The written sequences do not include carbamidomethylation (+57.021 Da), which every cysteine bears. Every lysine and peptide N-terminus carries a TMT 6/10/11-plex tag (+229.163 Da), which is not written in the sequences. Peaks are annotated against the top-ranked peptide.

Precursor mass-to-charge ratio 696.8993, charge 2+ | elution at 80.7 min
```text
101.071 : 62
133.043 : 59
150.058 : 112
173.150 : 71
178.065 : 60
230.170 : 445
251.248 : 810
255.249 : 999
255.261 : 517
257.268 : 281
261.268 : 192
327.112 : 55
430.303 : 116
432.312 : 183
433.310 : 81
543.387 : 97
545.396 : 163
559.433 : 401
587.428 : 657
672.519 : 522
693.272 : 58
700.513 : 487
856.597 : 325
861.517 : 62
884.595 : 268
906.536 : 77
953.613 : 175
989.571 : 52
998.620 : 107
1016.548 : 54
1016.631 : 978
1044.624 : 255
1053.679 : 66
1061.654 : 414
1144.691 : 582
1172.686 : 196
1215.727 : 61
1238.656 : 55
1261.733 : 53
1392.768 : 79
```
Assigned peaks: imm. Q at 101.071, imm. C(cam) at 133.043, y1 at 150.058, whole tag at 230.170, a1 at 559.433, b1 at 587.428, a2 at 672.519, y6 at 693.272, b2 at 700.513, a4 at 856.597, b4 at 884.595, a5 at 1016.631, b5 at 1044.624, a6 at 1144.691, b6 at 1172.686, parent at 1392.768
Best match: KLPSCQAM
How sure: very likely
Modifications: only the fixed ones; Molecular formula: C54[13C]8H107N13[15N]2O16S2; Error: +12.2 ppm; Share of listed intensity explained: 53%; Bond coverage: 6 of 7; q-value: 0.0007; Measured neutral mass: 1391.784 Da; Order taken from the database: P3-S4

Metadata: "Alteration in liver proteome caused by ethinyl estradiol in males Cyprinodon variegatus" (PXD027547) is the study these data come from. Species: Cyprinodon variegatus. Sample details: run type: fraction series; material: liver; sex: male; TMT mix: 5 ethinyl estradiol 100 ng/L pools and 5 solvent control (DMSO) pools; time: 7 days exposure. The protease used was trypsin. Instrument used: LTQ Orbitrap Elite.